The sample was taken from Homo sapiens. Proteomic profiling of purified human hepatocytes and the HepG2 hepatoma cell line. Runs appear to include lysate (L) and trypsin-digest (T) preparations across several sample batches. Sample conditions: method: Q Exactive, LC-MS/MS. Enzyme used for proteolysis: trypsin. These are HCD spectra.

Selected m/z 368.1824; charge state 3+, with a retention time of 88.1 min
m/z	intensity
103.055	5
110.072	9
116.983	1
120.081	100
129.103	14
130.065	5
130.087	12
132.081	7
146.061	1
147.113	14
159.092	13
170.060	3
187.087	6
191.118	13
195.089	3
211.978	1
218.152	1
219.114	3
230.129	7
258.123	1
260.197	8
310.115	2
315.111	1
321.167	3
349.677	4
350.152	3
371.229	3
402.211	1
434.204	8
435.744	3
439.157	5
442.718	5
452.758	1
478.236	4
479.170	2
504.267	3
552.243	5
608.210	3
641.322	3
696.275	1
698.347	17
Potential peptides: {"FAWGHDELK": "99%"}
Modified residues: none | Theoretical neutral mass: 1101.5243 Da | Cleavages seen: 7 of 8 | Source protein: Endoplasmic reticulum mannosyl-oligosaccharide 1,2-alpha-mannosidase (MAN1B1, Q9UKM7) | Protein's organism: Homo sapiens | Observed mass: 1101.525 Da | Order taken from the database: D6-E7
Peak identities: 147.11 (y1), 260.20 (y2), 504.27 (y4), 641.32 (y5), 321.17 (y5(2+)), 698.35 (y6), 349.68 (y6(2+)), 442.72 (y7(2+)), 478.24 (y8(2+)), 219.11 (b2), 129.10 (y1-H2O), 130.09 (y1-NH3), 371.23 (y3-H2O), 434.20 (y7-NH3(2+)), 191.12 (a2), 195.09 (int GH), 230.13 (int AW-CO), 258.12 (int AW), 310.12 (int GHD), 439.16 (int GHDE), 110.07 (imm(H)), 120.08 (imm(F)), 159.09 (imm(W))